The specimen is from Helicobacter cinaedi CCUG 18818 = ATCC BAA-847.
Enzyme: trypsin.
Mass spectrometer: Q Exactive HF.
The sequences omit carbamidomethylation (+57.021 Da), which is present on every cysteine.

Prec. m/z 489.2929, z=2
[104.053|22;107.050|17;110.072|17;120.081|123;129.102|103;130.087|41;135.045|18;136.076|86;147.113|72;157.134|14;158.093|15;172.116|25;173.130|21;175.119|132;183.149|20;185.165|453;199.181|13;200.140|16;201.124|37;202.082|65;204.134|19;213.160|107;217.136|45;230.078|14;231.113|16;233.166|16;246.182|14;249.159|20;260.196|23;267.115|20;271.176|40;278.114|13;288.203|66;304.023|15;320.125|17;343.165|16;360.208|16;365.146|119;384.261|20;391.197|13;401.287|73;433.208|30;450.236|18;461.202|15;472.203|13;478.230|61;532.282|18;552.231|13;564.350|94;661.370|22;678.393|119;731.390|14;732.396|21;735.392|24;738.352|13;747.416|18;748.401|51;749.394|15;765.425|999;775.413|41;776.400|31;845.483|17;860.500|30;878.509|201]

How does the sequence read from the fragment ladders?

Neutral mass 976.571 Da (precursor m/z 489.2929, 2+).

y-ion ladder, read starting at the C-terminus, from H2O plus a proton (19.018):
y1 175.119: +156.101 = R
y2 288.203: +113.084 = L/I
y3 401.287: +113.084 = L/I
y4 564.350: +163.063 = Y
y5 678.393: +114.043 = N
y6 765.425: +87.032 = S
y7 878.509: +113.084 = L/I
Delta (MH+ - last y): 99.07 = V

matched_peptide = VLSNYIIR; calculated_mass = 976.571 Da. Note that the steps do not separate L from I.

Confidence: 0.99
Fragment annotation:
136.076	Y immonium
158.093	y1-NH3+
173.130	internal LS-CO
175.119	y1+
185.165	a2+
201.124	internal LS
202.082	internal SN
213.160	b2+
271.176	y2-NH3+
278.114	internal NY
288.203	y2+
365.146	internal SNY
384.261	y3-NH3+
391.197	internal NYI
401.287	y3+
478.230	internal LSNY
564.350	y4+
661.370	y5-NH3+
678.393	y5+
747.416	y6-H2O+
748.401	y6-NH3+
765.425	y6+
860.500	y7-H2O+
878.509	y7+